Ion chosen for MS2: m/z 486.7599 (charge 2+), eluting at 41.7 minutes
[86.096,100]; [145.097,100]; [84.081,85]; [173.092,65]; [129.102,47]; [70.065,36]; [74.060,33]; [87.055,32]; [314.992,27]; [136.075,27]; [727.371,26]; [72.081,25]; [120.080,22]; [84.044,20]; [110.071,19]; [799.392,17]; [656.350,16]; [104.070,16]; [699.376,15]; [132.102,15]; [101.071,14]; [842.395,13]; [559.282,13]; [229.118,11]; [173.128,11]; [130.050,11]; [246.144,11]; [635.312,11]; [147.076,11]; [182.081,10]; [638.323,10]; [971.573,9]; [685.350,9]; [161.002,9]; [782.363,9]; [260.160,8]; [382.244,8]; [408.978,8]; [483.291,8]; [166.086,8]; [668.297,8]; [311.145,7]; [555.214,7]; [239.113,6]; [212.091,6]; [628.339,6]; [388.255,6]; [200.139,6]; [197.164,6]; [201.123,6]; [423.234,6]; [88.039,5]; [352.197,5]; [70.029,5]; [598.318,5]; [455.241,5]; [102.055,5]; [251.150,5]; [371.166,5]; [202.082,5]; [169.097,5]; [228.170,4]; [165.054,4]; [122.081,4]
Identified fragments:
y1 +L: 132.102
y2 +N: 246.144
b2 +SI: 201.123
b5 +RDS: 559.282
b7 +PA: 727.371
y2-NH3: 229.118
b6-H2O: 638.323
a2: 173.128
a7: 699.376
imm(P): 70.065
imm(L/I): 86.096
imm(N): 87.055
imm(D): 88.039
Peptide: SIRDSPANL (highly likely, 95%)
Modifications: none
Elemental formula: C40H69N13O15
Calculated monoisotopic mass: 971.5036 Da
Precursor error: +1.7 ppm
Intensity explained: 27%
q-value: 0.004
Further peaks fit a co-eluting peptide: TANSDTHLL, charge 2, m/z 486.24; its peaks: b2 173.092, y3 382.244, y4 483.291, y5 598.318, y6 685.350, y7 799.392

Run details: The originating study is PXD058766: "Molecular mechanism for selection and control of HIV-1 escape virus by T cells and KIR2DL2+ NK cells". Species listed for the study: Homo sapiens and Human immunodeficiency virus 1. Was there a digestion step? No, the peptides were measured without protease treatment. Data acquired on Q Exactive HF.